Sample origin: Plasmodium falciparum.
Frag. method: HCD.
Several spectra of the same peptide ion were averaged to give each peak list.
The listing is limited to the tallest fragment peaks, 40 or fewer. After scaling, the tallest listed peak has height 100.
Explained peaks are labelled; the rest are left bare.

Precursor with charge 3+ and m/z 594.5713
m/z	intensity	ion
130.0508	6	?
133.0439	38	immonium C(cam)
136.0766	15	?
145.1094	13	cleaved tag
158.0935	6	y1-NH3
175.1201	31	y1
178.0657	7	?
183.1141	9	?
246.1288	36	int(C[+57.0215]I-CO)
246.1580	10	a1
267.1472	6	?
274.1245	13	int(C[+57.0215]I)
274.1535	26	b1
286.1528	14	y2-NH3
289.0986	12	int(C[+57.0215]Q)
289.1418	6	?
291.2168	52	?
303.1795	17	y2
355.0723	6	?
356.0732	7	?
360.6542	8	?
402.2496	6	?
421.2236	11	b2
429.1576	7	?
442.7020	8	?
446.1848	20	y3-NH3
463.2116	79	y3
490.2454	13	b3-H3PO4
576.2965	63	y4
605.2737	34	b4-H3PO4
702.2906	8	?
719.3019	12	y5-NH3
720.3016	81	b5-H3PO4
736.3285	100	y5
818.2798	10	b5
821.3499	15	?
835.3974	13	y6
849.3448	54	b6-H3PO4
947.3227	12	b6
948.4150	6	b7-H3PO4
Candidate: [+144.1021]-EFS[+79.9663]DDEVC[+57.0215]IC[+57.0215]QR
Posterior probability: 99%
Modified residues: an iTRAQ 4-plex tag on the N-terminus, phosphorylation on S3, carbamidomethylation on C8 and carbamidomethylation on C10
Chemical formula: C66[13C]3H109N19[15N]O29PS2
Intensity explained: 82%
Bonds covered: 9 of 11
Order not fixed by the main ion series: S3-D5